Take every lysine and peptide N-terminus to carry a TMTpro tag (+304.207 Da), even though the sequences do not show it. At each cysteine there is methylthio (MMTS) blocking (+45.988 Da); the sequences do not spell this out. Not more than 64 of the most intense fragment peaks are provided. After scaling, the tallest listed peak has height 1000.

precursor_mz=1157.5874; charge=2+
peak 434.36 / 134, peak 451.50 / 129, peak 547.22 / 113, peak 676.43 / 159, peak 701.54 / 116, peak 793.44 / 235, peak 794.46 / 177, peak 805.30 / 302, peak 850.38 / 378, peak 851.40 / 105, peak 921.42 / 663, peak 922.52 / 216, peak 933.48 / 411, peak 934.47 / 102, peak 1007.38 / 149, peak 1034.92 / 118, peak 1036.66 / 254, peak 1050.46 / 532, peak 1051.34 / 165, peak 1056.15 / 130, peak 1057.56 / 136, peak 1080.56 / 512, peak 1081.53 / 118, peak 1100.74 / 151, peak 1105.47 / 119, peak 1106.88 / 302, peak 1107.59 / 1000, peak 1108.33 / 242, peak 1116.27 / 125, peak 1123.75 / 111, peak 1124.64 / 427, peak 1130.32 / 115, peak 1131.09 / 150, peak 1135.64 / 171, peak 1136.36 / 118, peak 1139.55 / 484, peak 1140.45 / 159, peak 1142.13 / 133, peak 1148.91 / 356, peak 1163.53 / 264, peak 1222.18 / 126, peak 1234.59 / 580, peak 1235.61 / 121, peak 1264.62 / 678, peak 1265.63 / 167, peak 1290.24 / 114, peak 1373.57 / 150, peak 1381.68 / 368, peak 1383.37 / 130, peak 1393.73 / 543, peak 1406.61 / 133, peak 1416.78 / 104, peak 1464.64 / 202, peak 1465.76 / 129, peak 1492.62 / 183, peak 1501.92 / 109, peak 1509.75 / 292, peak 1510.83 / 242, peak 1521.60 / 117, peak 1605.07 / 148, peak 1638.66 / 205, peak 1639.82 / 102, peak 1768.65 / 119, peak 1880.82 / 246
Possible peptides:
1. ELEEQFALEAGGYQAGAAR, confident, 99%
Modifications: only the fixed ones; Formula: C95[13C]7H157N25[15N]2O34; Calculated mass: 2313.1562 Da; Bonds covered: 11 of 18; Source protein: Peripherin (PRPH, P41219); Measured neutral mass: 2313.160 Da; Stretches of unproven order: G12-R19
Ions assigned: b(1) 434.36, b(2) 547.22, b(3) 676.43, y(8) 793.44, b(4) 805.30, y(9) 850.38, y(9) isotope 851.40, y(10) 921.42, y(10) isotope 922.52, b(5) 933.48, b(5) isotope 934.47, y(11) 1050.46, y(11) isotope 1051.34, b(6) 1080.56, b(6) isotope 1081.53, parent-H2O 2+ 1148.91, y(12) 1163.53, y(13) 1234.59, y(13) isotope 1235.61, b(8) 1264.62, b(8) isotope 1265.63, y(14) 1381.68, b(9) 1393.73, b(10) 1464.64, b(10) isotope 1465.76, y(15) 1509.75, y(15) isotope 1510.83, b(11) 1521.60, y(16) 1638.66, y(16) isotope 1639.82, y(18) 1880.82

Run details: Material from Homo sapiens was analysed. Recorded for this sample: strain: neuroblastoma cell line expressing inducible ALK-BirA*; material: cells; extract: streptavidin pull-down of biotinylated proteins. Enzymatic digestion was performed using trypsin. Recorded with CID fragmentation (instrument: Orbitrap Fusion Lumos). Low-resolution MS/MS; allow 0.5 m/z on fragment masses.